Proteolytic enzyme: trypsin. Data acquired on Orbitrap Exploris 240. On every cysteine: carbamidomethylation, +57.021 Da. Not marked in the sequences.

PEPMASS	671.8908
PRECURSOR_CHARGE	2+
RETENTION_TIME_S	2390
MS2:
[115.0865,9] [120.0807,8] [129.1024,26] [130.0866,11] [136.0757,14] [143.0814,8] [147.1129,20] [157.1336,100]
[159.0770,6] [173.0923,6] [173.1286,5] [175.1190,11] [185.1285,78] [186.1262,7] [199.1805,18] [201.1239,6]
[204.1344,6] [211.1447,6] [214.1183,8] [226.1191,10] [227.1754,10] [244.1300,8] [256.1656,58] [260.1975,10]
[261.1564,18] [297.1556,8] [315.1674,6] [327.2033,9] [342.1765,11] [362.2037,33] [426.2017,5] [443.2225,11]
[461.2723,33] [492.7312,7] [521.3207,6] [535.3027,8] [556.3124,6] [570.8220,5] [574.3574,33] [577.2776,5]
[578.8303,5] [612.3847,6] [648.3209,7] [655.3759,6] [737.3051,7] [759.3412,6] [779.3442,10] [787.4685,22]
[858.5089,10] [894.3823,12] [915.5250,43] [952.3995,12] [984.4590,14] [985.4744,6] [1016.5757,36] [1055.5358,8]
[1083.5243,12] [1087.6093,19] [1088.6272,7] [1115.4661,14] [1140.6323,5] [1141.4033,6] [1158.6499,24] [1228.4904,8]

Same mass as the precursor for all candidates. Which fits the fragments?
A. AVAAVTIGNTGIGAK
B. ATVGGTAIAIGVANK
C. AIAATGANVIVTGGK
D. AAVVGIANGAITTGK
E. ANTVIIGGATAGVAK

(C)

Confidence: 0.99
Assigned peaks: internal-AA-CO 115.0865; y1-H2O 129.1024; y1-NH3 130.0866; internal-AA 143.0814; y1 147.1129; a2 157.1336; internal-TG 159.0770; internal-AT 173.0923; internal-VT-CO 173.1286; b2 185.1285; internal-VT 201.1239; y2 204.1344; internal-NV 214.1183; y3-NH3 244.1300; b3 256.1656; y3 261.1564; internal-VTGG 315.1674; b4 327.2033; internal-GANV 342.1765; y4 362.2037; y5 461.2723; y12-H2O^2+ 535.3027; b7 556.3124; y13-H2O^2+ 570.8220; y6 574.3574; y8 787.4685; y9 858.5089; y10 915.5250; y11 1016.5757; y12 1087.6093; y13-H2O 1140.6323; y13 1158.6499
Another precursor seems to contribute: ILYSQCGDVMR, 2+, precursor 671.31. Ions: y1 175.1190; b2 227.1754; y5 577.2776; y6 737.3051; y8 952.3995; y9 1115.4661